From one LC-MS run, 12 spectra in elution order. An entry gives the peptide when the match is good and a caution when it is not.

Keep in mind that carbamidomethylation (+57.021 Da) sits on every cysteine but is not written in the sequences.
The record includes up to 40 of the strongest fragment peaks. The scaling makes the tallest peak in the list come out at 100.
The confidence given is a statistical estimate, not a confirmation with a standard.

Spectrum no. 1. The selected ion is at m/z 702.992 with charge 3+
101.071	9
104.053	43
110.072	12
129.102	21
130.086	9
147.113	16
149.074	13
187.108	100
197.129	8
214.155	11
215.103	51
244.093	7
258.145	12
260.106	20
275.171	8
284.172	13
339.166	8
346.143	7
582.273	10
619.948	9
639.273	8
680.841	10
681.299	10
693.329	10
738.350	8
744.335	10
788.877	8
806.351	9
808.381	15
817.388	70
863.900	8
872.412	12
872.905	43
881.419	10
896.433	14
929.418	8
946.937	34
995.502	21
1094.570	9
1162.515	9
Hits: not identified

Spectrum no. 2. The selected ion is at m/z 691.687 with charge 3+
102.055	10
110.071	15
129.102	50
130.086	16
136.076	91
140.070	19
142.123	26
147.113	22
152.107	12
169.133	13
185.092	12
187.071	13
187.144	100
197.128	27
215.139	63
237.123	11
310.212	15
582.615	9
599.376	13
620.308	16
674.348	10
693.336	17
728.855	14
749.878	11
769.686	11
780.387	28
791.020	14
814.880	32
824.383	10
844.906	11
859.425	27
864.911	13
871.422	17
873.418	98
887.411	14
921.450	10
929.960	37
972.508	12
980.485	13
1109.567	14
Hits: not identified

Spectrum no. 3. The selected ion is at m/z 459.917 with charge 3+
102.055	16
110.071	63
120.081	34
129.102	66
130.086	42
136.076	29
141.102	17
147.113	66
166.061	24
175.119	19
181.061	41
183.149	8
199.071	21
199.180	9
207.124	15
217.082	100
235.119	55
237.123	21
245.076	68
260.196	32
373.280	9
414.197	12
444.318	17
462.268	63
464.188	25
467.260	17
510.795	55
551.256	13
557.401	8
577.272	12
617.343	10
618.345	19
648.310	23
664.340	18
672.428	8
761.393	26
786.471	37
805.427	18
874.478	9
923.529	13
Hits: {"DEIPHNDIALLK": "near certain, 99%"}
Assignments:
102.055  immonium E
110.071  immonium H
129.102  y1-18
130.086  y1-17
147.113  y1
207.124  internal-PH-28
217.082  a2
235.119  internal-PH
245.076  b2
260.196  y2
373.280  y3
414.197  internal-NDIA
444.318  y4
462.268  y8^2
464.188  internal-PHND
510.795  y9^2
557.401  y5
577.272  internal-PHNDI
648.310  internal-PHNDIA
672.428  y6
786.471  y7
923.529  y8

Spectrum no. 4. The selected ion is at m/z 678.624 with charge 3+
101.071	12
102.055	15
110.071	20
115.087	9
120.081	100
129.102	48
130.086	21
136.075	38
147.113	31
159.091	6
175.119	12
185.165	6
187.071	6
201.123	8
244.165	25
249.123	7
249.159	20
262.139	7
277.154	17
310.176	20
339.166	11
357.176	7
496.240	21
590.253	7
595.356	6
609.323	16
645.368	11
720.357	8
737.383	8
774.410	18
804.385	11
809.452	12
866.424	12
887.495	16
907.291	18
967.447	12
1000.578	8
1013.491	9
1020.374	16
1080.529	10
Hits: unknown

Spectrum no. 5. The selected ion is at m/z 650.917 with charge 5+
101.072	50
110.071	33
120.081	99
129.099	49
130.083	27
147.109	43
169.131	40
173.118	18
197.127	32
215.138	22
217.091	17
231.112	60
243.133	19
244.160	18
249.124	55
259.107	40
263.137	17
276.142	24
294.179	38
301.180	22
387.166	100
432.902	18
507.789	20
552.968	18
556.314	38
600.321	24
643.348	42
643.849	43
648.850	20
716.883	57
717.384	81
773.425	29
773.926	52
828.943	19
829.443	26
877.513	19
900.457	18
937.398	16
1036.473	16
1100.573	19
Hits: {"LESEETMVLEAHDAQGDVPVTVTVHDFPGK": "toss-up, 60%", "none of these": "toss-up, 40%"}
Assignments:
110.071  immonium H
120.081  immonium F
215.138  a2
243.133  b2
432.902  y12^3
600.321  y11^2
648.850  y12^2
900.457  y8
1100.573  y10

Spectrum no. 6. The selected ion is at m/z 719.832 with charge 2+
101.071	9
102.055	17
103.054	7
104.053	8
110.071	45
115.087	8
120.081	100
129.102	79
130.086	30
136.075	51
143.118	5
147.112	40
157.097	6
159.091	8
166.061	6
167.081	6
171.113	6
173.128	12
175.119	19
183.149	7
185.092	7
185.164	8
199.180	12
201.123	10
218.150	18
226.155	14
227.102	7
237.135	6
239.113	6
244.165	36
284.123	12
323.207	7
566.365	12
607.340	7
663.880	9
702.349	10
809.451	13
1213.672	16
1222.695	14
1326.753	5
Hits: unassigned

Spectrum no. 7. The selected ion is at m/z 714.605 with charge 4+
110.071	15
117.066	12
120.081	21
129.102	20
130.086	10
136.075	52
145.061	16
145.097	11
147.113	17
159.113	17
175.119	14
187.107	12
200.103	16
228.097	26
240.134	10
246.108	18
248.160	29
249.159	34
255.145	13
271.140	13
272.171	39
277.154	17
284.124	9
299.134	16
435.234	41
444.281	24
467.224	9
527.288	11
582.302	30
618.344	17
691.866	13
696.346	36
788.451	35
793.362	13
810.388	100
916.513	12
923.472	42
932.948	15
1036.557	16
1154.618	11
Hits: unassigned

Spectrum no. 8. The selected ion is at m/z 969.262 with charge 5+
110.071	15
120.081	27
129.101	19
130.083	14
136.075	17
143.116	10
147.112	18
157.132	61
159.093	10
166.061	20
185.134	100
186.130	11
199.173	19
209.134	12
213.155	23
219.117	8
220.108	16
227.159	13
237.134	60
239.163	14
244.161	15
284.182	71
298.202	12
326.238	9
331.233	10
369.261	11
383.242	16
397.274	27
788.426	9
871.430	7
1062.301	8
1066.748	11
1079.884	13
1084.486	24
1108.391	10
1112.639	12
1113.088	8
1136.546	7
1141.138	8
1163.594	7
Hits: not identified

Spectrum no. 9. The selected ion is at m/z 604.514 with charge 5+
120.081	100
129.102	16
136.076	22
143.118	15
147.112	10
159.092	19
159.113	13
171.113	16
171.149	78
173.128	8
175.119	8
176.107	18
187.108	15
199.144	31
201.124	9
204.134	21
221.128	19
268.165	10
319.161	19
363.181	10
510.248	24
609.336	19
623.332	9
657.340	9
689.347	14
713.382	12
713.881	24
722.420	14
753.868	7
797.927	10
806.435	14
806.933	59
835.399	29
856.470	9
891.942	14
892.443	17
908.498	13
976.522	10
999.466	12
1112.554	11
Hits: {"FTVDRPFLFLIYEHRTSCLLFMGR": "very likely, 90%"}
Assignments:
120.081  immonium F
136.076  immonium Y
175.119  y1
221.128  a2
363.181  y3
510.248  y4
623.332  y5
689.347  y11^2
753.868  y12^2
835.399  y13^2
891.942  y14^2
892.443  y14^2 iso1
976.522  b8

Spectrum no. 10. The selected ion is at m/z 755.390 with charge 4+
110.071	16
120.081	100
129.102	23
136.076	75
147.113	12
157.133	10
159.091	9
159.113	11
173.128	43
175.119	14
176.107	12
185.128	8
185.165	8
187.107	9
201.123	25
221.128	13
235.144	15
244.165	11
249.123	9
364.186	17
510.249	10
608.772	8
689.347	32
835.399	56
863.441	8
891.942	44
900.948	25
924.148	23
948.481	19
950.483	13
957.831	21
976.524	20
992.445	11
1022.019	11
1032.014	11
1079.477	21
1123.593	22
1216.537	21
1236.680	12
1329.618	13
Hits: {"FTVDRPFLFLIYEHRTSCLLFMGR": "very likely, 90%"}
Assignments:
110.071  immonium H
120.081  immonium F
136.076  immonium Y
173.128  internal-TV-28
175.119  y1
201.123  internal-TV
221.128  a2
249.123  b2
510.249  y4
689.347  y11^2
835.399  y13^2
863.441  b7
891.942  y14^2
924.148  y22^3
948.481  y15^2
957.831  y23^3
976.524  b8
1022.019  y16^2
1123.593  b9
1236.680  b10

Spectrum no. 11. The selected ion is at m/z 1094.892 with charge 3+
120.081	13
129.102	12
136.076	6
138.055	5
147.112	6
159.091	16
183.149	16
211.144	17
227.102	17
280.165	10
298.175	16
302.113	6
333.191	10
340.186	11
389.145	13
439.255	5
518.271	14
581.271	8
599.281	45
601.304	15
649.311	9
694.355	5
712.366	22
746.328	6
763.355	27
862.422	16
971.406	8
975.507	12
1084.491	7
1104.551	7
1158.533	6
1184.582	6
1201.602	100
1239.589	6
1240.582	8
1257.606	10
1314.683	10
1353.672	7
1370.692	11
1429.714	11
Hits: {"QDSLSSQNQLGVLPLSWDIPELVNMGQWK": "near certain, 99%"}
Assignments:
129.102  y1-18
147.112  y1
159.091  immonium W
183.149  internal-LP-28
211.144  internal-LP
227.102  internal-PE
280.165  internal-PLS-18
298.175  internal-PLS
302.113  internal-WD
333.191  y2
340.186  internal-IPE
389.145  internal-SWD
439.255  internal-PELV
518.271  y4
599.281  internal-PLSWD
601.304  y10^2
649.311  y5
712.366  internal-PLSWDI
746.328  b7
763.355  y6
862.422  y7
971.406  b9-17
975.507  y8
1084.491  b10-17
1104.551  y9
1158.533  b11
1184.582  y10-17
1201.602  y10
1239.589  b12-18
1240.582  b12-17
1257.606  b12
1314.683  y11
1353.672  b13-17
1370.692  b13
1429.714  y12

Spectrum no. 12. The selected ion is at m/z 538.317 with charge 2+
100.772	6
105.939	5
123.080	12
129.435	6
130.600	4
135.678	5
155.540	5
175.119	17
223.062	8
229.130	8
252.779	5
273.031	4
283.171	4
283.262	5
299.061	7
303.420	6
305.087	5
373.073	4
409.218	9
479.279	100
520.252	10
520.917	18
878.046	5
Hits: not identified

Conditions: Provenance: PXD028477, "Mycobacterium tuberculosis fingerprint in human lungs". Species listed for the study: Homo sapiens and Mycobacterium tuberculosis H37Rv. The sample: material: exhaled breath condensate; extract: total protein, trypsin digest. Peptides were produced with trypsin as the protease. Which instrument? Q Exactive HF-X.